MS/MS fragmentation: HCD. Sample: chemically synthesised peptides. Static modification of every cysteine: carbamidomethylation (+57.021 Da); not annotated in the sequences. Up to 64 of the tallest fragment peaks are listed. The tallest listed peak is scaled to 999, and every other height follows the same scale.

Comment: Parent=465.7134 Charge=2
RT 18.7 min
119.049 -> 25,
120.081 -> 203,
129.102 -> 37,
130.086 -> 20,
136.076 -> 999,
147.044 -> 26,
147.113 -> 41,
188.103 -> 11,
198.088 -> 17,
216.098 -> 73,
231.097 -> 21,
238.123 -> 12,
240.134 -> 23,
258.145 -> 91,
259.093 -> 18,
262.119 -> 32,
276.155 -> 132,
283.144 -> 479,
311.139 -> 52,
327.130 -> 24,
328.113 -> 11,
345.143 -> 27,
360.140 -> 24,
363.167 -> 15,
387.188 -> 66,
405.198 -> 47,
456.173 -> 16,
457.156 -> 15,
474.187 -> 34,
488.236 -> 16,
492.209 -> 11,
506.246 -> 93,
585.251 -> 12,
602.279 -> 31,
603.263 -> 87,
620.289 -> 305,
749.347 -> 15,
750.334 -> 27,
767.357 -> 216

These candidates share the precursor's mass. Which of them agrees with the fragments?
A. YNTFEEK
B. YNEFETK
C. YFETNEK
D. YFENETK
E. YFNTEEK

YFNTEEK (E).

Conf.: 99%
Peak identities:
- y1 +K, 147.113
- y2 +E, 276.155
- y3 +E, 405.198
- y4 +T, 506.246
- y5 +N, 620.289
- y6 +F, 767.357
- b2 +YF, 311.139
- y1-H2O, 129.102
- y1-NH3, 130.086
- y2-H2O, 258.145
- y3-H2O, 387.188
- y4-H2O, 488.236
- y5-H2O, 602.279
- y5-NH3, 603.263
- y6-H2O, 749.347
- y6-NH3, 750.334
- a2, 283.144
- int. NT-CO, 188.103
- int. NT-H2O, 198.088
- int. NT, 216.098
- int. TE, 231.097
- int. EE, 259.093
- int. FN, 262.119
- int. NTE-H2O, 327.130
- int. NTE, 345.143
- int. TEE, 360.140
- int. FNT, 363.167
- int. FNTE, 492.209
- immonium F, 120.081
- immonium Y, 136.076